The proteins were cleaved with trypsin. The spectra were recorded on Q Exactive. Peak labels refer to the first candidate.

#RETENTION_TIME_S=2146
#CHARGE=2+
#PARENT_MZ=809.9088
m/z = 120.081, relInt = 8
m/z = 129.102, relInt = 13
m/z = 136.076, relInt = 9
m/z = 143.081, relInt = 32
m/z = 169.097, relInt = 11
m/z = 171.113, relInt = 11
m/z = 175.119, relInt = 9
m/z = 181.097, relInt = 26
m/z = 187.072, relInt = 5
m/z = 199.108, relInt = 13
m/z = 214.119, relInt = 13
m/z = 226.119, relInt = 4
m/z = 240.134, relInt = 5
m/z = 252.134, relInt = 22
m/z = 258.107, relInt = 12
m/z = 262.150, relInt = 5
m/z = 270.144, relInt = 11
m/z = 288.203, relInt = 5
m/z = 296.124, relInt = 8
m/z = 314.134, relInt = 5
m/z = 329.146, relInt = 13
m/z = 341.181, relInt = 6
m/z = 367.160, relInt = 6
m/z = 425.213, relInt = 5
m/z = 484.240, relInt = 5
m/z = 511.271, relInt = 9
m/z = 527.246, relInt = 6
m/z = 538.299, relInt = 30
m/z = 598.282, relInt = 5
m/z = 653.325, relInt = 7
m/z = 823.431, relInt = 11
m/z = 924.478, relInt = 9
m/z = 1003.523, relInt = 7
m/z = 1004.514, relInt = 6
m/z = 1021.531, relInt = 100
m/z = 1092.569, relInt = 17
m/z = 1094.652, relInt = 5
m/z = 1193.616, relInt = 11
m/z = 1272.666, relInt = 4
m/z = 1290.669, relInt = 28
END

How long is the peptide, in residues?
16 residues.

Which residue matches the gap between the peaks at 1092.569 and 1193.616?
The residue matching the gap of 101.047 is threonine (T), residue mass 101.048.

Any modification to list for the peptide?
No modification to report.

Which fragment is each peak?
| m/z | ion |
|---|---|
| 175.12 | y1 +R |
| 262.15 | y2 +S |
| 425.21 | y3 +Y |
| 538.30 | y4 +L |
| 653.33 | y5 +D |
| 823.43 | y7 +GL |
| 924.48 | y8 +T |
| 1021.53 | y9 +P |
| 511.27 | y9(2+) |
| 1092.57 | y10 +A |
| 1193.62 | y11 +T |
| 1290.67 | y12 +P |
| 143.08 | b2 +AA |
| 214.12 | b3 +A |
| 329.15 | b4 +D |
| 527.25 | b6 +PT |
| 598.28 | b7 +A |
| 1003.52 | y9-18 |
| 1004.51 | y9-17 |
| 1272.67 | y12-18 |
| 169.10 | int(AP) |
| 171.11 | int(GL) |
| 181.10 | int(PT-18) |
| 187.07 | int(AD) |
| 199.11 | int(PT) |
| 252.13 | int(PTA-18) |
| 258.11 | int(AAD) |
| 270.14 | int(PTA) |
| 296.12 | int(DPT-18) |
| 314.13 | int(DPT) |
| 484.24 | int(PTGLD) |
| 136.08 | imm Y |

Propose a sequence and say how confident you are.
  AAADPTAPTGLDLYSR (confidence 99%)

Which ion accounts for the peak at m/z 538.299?
At m/z 538.299 the ion is y4, which denotes the last 4 residues (LYSR), charge 1+.